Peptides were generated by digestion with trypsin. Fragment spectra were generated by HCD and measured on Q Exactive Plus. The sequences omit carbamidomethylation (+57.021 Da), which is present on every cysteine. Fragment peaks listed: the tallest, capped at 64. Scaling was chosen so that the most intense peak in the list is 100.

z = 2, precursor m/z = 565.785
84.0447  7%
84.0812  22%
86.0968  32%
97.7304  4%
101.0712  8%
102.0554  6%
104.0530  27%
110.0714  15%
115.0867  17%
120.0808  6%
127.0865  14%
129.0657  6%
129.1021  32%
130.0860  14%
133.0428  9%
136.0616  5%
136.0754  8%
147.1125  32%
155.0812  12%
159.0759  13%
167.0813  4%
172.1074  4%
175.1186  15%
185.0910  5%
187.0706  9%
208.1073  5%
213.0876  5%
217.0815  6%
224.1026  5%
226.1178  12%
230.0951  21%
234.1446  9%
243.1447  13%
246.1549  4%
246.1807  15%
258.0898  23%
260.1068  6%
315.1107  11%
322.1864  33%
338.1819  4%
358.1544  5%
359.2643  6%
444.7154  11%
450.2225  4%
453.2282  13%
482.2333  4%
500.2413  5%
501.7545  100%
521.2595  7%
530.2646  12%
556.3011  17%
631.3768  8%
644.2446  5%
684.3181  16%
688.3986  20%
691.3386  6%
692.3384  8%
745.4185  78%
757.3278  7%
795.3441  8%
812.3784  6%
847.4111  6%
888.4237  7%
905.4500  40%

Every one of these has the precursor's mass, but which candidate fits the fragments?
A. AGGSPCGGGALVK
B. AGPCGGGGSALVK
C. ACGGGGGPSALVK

AGPCGGGGSALVK, candidate B.

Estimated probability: 99%
Fragment annotation:
84.0812,immonium K-NH3
86.0968,immonium L/I
101.0712,a2
127.0865,internal GP-CO
129.0657,b2
129.1021,y1-H2O
130.0860,y1-NH3
133.0428,immonium C(cam)
147.1125,y1
155.0812,internal GP
159.0759,internal SA
208.1073,b3-H2O
226.1178,b3
230.0951,internal PC-CO
246.1807,y2
258.0898,internal PC
315.1107,internal GPC
359.2643,y3
444.7154,y10-NH3++
453.2282,y10++
501.7545,y11++
521.2595,y12-H2O++
530.2646,y12++
631.3768,y7
688.3986,y8
745.4185,y9
888.4237,y10-NH3
905.4500,y10